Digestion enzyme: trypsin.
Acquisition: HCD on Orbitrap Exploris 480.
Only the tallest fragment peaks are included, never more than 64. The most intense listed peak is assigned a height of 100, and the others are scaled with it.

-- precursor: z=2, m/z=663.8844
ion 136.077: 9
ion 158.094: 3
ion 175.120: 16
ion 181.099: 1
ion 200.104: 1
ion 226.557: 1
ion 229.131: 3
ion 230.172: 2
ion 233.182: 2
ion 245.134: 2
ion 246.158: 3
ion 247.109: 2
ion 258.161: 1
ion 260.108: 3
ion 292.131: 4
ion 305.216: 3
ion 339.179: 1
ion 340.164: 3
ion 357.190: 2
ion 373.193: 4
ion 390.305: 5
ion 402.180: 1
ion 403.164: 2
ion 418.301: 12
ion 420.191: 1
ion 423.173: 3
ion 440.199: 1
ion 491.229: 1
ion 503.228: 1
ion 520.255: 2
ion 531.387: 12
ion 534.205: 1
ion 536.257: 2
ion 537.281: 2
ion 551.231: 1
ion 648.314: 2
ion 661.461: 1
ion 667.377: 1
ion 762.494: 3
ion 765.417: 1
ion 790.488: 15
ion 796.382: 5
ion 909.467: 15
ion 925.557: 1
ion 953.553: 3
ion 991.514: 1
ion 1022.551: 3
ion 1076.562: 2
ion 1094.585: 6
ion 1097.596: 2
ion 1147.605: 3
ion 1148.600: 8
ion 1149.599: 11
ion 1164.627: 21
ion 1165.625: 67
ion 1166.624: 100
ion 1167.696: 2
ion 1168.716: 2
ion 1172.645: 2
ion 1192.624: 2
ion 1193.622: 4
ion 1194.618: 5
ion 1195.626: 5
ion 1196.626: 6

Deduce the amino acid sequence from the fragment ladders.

The 2+ precursor at m/z 663.8844 corresponds to a neutral mass of 1325.754 Da.

With water plus a proton (19.018) as the starting point, the y ladder from the C-terminus reads:
y1 175.120: +156.102 = R
y2 246.158: +71.038 = A
y4 537.281: +291.123 = a gap that fits Q + Y (order open)
y6 796.382: +259.101 = a gap that fits C + R, or M + Q (order open)
y7 909.467: +113.085 = L/I
Gap between the last y ion and the whole peptide (MH+): 417.29 = L/I with the terminal +304.21

For the b series, read from the N-terminus and start from a proton (1.007):
b1 418.301: +417.294 = L/I with the terminal +304.21
b2 531.387: +113.086 = L/I
b4 790.488: +259.101 = a gap that fits C + R, or M + Q (order open)
b5 953.553: +163.065 = Y
From the final b ion to the full peptide (MH+, water subtracted): 355.20 = an unresolved gap

Across the two ladders, b 953.553 to the complement of y 246.158: 128.06 = Q

These singly charged ions give only part of the sequence: (tmtpro)-LL[259.101]YQAR. L stands for leucine or isoleucine, which have the same mass.

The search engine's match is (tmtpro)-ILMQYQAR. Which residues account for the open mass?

- MQ: calculated 259.099, observed 259.101
The peptide's calculated mass is 1325.745 Da.

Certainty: confident
Peaks accounted for: immonium Y at 136.077 | y1-NH3 at 158.094 | y1 at 175.120 | y2-NH3 at 229.131 | y2 at 246.158 | tag ion at 305.216 | y3-NH3 at 357.190 | int LMQ at 373.193 | a1 at 390.305 | b1 at 418.301 | int QYQ at 420.191 | int MQY at 423.173 | int QYQA at 491.229 | y4-NH3 at 520.255 | b2 at 531.387 | int LMQY at 536.257 | y4 at 537.281 | int MQYQ at 551.231 | y5-NH3 at 648.314 | a4 at 762.494 | b4 at 790.488 | y6 at 796.382 | y7 at 909.467 | a5 at 925.557 | b5 at 953.553